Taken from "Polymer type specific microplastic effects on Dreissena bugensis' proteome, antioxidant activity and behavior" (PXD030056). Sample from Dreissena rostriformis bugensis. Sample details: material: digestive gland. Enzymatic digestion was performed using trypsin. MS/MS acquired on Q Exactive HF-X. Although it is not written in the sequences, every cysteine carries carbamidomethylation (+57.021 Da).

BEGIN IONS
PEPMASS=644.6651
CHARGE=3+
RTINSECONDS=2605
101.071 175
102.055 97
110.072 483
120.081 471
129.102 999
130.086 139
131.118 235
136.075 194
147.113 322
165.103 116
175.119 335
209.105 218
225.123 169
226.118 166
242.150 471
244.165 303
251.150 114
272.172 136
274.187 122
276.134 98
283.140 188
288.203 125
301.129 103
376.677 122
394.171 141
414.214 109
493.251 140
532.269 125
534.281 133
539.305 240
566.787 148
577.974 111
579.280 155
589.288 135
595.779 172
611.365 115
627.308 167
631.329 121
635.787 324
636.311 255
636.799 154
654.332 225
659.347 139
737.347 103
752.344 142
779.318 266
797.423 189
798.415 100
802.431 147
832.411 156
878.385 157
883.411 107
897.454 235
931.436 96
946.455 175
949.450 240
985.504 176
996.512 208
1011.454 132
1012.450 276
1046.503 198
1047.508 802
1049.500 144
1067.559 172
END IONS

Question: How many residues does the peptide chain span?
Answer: The peptide is 16 residues long.

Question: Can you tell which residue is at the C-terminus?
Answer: It is arginine (R).

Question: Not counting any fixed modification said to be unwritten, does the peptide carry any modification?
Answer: The answer is no.

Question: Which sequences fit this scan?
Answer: NSHLYHLAVDKDLHNR (prob. 99%)

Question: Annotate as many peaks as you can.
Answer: 110.072 (immonium H) | 136.075 (immonium Y) | 175.119 (y(1)+) | 376.677 (b(6)++) | 414.214 (internal-HLY) | 534.281 (y(9)++) | 539.305 (y(4)+) | 654.332 (y(5)+) | 659.347 (y(11)++) | 752.344 (b(6)+) | 797.423 (y(13)++) | 897.454 (y(7)+) | 996.512 (y(8)+) | 1067.559 (y(9)+)

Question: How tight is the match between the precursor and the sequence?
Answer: The error is -1.4 ppm, given a calculated m/z of 644.6660.